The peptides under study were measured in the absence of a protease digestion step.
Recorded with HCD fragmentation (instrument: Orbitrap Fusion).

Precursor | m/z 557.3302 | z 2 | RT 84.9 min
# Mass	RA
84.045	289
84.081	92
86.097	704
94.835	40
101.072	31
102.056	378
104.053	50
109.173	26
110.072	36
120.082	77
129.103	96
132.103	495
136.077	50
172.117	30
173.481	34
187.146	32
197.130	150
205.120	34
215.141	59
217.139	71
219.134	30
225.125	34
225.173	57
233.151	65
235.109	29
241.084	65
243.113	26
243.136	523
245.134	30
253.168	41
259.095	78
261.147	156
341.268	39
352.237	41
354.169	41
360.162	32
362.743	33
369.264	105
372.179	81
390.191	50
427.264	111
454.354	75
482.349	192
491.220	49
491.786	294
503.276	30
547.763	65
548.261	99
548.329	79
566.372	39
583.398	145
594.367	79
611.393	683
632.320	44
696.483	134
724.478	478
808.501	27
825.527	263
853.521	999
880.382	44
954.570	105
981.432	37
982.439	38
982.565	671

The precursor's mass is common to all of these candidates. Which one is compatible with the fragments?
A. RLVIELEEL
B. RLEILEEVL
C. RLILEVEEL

A.

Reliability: 0.99
Peak annotations:
84.045: immonium E-H2O
86.097: immonium L/I
102.056: immonium E
132.103: y1
241.084: internal EE-H2O
243.136: y2-H2O
253.168: b2-NH3
259.095: internal EE
261.147: y2
341.268: a3
352.237: b3-NH3
362.743: b6^2
369.264: b3
372.179: y3-H2O
390.191: y3
427.264: b7^2
454.354: a4
482.349: b4
491.786: b8^2
503.276: y4
548.329: prec-H2O^2
583.398: a5
594.367: b5-NH3
611.393: b5
632.320: y5
696.483: a6
724.478: b6
825.527: a7
853.521: b7
954.570: a8
982.565: b8